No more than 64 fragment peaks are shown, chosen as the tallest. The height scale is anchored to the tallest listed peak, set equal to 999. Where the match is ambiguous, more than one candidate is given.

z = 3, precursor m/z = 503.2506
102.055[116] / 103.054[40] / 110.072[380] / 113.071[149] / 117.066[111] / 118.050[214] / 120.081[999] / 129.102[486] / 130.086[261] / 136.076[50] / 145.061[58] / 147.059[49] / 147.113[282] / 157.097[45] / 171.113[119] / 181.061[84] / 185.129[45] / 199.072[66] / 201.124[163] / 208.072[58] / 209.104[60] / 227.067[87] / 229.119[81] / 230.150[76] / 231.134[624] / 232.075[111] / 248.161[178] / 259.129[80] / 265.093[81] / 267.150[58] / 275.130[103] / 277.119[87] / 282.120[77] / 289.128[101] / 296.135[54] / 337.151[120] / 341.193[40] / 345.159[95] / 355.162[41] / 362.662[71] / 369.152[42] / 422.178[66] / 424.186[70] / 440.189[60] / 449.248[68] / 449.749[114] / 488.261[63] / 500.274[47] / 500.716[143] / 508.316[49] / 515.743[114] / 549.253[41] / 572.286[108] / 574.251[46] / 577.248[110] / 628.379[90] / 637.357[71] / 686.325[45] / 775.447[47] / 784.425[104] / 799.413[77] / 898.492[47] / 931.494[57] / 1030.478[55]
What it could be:
  [+57.0215]-SHSAHFFEFLTK (likely)
  SH[+57.0215]SAHFFEFLTK (unlikely)
The peaks do not settle the modification site.
Observed mass: 1506.730 Da
Ion assignments for the leading candidate: {"immonium F": 120.08, "y2-NH3": 231.13, "y1-H2O": 129.10, "immonium H": 110.07, "y1": 147.11, "y1-NH3": 130.09, "y2": 248.16, "b8++": 500.72, "immonium E": 102.06, "a1": 117.07, "b5": 577.25, "y6": 784.43, "b5++": 289.13, "internal FE": 277.12, "b2": 282.12, "y2-H2O": 230.15, "b6++": 362.66, "y5": 637.36, "internal FFE": 424.19, "b4-H2O": 422.18, "b4": 440.19, "internal AH": 209.10, "b1": 145.06, "y7": 931.49, "internal HSA": 296.14, "y4": 508.32, "b9++": 574.25, "b3": 369.15, "a5": 549.25}

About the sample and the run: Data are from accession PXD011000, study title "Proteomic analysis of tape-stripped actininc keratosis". The sample analysed here came from Homo sapiens. Experimental condition: material: skin stratum corneum (tape strip); clinical group: actinic keratosis lesion. Digestion: trypsin. Fragmentation was carried out by HCD, with Q Exactive as the instrument.